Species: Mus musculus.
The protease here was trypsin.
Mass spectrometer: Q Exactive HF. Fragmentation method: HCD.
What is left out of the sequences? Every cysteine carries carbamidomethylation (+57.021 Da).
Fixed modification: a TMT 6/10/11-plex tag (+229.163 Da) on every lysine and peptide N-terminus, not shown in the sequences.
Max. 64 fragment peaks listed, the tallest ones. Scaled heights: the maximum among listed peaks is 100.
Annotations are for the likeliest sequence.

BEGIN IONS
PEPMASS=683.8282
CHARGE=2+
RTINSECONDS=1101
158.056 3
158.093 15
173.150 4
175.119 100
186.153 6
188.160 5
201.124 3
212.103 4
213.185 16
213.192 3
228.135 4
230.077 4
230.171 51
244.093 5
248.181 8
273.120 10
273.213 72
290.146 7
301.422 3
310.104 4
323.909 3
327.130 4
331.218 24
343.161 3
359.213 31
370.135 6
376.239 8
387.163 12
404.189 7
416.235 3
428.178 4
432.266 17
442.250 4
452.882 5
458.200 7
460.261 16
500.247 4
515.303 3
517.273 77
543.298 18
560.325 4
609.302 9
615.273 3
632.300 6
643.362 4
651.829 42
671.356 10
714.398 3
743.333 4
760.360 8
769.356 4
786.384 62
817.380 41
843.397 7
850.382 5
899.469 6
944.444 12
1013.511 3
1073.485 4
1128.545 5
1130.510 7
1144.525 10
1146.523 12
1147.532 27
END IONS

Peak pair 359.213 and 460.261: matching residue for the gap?
The step is 101.048; threonine (T) has residue mass 101.048 and matches it.

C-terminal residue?
It is arginine (R).

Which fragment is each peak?
y1 175.119, y2 290.146, y3 404.189, y4 517.273, y5 632.300, y6 760.360, b1 359.213, b2 460.261, b5 850.382, y1-NH3 158.093, y2-NH3 273.120, y3-NH3 387.163, y4-NH3 500.247, y5-NH3 615.273, y6-NH3 743.333, y7-CH4SO 843.397, y8-CH4SO 944.444, b2-H2O 442.250, b3-CH4SO 543.298, b4-CH4SO 671.356, b5-CH4SO 786.384, b6-CH4SO 899.469, b7-CH4SO 1013.511, b8-CH4SO 1128.545, a1 331.218, a2 432.266, parent-CH4SO²⁺ 651.829, int DLN 343.161, cleaved tag 230.171

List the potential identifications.
ETM(+15.99)QDLNDR 99%

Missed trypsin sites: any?
The peptide contains none.

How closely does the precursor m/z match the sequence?
Against the calculated m/z of 683.8271, the error is +1.5 ppm.

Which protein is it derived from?
Keratin, type I cytoskeletal 18 (Krt18, P05784), residues 74 to 82.

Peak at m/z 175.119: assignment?
The peak at m/z 175.119 is the ion y1, which here means the last residue (R), charge 1+.